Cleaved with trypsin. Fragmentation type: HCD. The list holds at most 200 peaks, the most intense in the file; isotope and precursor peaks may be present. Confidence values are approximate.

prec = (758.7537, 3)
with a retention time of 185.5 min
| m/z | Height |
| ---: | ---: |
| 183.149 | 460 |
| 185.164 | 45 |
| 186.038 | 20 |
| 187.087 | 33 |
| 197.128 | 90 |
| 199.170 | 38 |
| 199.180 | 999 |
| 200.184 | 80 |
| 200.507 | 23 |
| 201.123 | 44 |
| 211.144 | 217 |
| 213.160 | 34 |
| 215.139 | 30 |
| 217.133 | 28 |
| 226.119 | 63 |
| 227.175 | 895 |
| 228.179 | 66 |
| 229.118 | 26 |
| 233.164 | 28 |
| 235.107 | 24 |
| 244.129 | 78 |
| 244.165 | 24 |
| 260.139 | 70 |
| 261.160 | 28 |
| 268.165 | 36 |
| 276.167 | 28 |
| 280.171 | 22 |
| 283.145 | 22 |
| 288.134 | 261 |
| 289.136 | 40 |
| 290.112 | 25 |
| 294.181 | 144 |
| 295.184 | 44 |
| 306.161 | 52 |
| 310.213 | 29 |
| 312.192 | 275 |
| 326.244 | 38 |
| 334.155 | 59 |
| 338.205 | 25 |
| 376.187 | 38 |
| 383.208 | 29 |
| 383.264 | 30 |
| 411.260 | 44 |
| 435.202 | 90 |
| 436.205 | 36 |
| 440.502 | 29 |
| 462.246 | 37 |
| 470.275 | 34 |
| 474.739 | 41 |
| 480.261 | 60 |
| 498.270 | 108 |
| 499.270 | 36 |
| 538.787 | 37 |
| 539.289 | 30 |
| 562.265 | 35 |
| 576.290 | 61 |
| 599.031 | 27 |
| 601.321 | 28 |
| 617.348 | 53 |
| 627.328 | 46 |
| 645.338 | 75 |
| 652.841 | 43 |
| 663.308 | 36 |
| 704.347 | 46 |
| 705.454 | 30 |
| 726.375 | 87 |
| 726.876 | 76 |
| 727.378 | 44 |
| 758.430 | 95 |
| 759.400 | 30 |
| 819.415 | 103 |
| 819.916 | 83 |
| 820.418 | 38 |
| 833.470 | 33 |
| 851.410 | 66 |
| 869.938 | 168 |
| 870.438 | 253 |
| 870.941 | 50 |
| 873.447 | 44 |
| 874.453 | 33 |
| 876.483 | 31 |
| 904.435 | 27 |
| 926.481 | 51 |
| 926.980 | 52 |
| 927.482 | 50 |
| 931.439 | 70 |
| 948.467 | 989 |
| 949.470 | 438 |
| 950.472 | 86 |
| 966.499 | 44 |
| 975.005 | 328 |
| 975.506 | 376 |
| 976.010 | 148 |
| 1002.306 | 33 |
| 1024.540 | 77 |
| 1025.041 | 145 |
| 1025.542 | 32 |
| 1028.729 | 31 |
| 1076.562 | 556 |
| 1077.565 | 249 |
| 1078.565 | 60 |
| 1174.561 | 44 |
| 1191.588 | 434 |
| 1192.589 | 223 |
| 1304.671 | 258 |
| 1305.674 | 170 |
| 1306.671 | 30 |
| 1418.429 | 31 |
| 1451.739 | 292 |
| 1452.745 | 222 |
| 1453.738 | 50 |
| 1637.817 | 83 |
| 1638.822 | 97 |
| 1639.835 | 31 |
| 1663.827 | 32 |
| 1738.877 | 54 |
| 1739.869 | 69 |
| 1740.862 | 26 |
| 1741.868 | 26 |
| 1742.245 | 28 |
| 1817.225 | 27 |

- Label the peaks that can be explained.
  276.167 = y2; 462.246 = y3; 576.290 = y4; 704.347 = y5; 851.410 = y6; 948.467 = y7; 474.739 = y7++; 1076.562 = y8; 538.787 = y8++; 1191.588 = y9; 1304.671 = y10; 652.841 = y10++; 1451.739 = y11; 726.375 = y11++; 1637.817 = y12; 819.415 = y12++; 1738.877 = y13; 869.938 = y13++; 926.481 = y14++; 975.005 = y15++; 1024.540 = y16++; 227.175 = b2; 326.244 = b3; 931.439 = y7-NH3; 1174.561 = y9-NH3; 966.499 = y15-NH3++; 199.180 = a2; 183.149 = internal PI-CO; 185.164 = internal IV-CO; 197.128 = internal VP; 201.123 = internal ID-CO; 211.144 = internal PI; 213.160 = internal IV; 215.139 = internal IT; 229.118 = internal ID; 233.164 = internal FI-CO; 244.129 = internal DK; 260.139 = internal TW-CO; 261.160 = internal FI; 288.134 = internal TW; 294.181 = internal PIT-H2O; 306.161 = internal WF-CO; 310.213 = internal IVP; 312.192 = internal PIT; 334.155 = internal WF; 376.187 = internal FID; 411.260 = internal VPIT; 435.202 = internal TWF; 498.270 = internal PITW; 562.265 = internal WFID; 645.338 = internal PITWF; 200.184 = a2 iso1; 228.179 = b2 iso1; 289.136 = internal TW iso1; 295.184 = internal PIT-H2O iso1; 436.205 = internal TWF iso1; 499.270 = internal PITW iso1; 539.289 = y8++ iso1; 726.876 = y11++ iso1; 727.378 = y11++ iso2; 819.916 = y12++ iso1; 820.418 = y12++ iso2; 870.438 = y13++ iso1; 870.941 = y13++ iso2; 926.980 = y14++ iso1; 927.482 = y14++ iso2; 949.470 = y7 iso1; 950.472 = y7 iso2; 975.506 = y15++ iso1; 976.010 = y15++ iso2; 1025.041 = y16++ iso1; 1025.542 = y16++ iso2; 1077.565 = y8 iso1; 1078.565 = y8 iso2; 1192.589 = y9 iso1; 1305.674 = y10 iso1; 1306.671 = y10 iso2; 1452.745 = y11 iso1; 1453.738 = y11 iso2; 1638.822 = y12 iso1; 1639.835 = y12 iso2; 1739.869 = y13 iso1; 1740.862 = y13 iso2; 1741.868 = y13 iso3

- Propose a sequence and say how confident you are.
  IIVPITWFIDKPFQNWTR (99%)

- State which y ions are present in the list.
  y2, y3, y4, y5, y6, y7, y8, y9, y10, y11, y12, y13, y14, y15 and y16.

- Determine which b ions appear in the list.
  b2 and b3.

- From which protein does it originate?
  Mechanosensitive ion channel MscS domain-containing protein (CT1897, Q8KB92), residues 230 to 247.

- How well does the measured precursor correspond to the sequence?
  The calculated m/z is 758.7526, so the error is +1.4 ppm.